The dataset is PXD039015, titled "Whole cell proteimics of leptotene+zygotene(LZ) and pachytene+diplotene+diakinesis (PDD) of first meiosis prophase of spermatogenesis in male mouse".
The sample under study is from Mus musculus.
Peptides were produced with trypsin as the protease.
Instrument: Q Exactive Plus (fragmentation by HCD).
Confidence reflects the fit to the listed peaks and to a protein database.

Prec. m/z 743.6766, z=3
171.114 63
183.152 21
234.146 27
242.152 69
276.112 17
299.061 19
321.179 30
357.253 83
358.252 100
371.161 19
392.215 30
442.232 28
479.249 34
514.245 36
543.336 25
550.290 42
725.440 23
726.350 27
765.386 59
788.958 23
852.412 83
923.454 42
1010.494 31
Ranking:
1. VAAAESSQETASSSASSQASASSK (99%)
Chemical formula: C86H145N27O42
Mass error: +1.8 ppm
Intensity explained: 61%
Bond coverage: 12 of 23
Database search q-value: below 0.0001
Protein's organism: Mus musculus
Residues whose order the peaks leave open: V1-A2, A4-E5, S6-S13, S17-Q18, S23-K24
Marked peaks: [(852.412, "y9"), (242.152, "b3"), (171.114, "b2"), (765.386, "y8"), (550.290, "y6"), (923.454, "y10"), (479.249, "y5"), (1010.494, "y11"), (392.215, "y4"), (321.179, "y3"), (442.232, "b5"), (234.146, "y2"), (726.350, "b8-H2O")]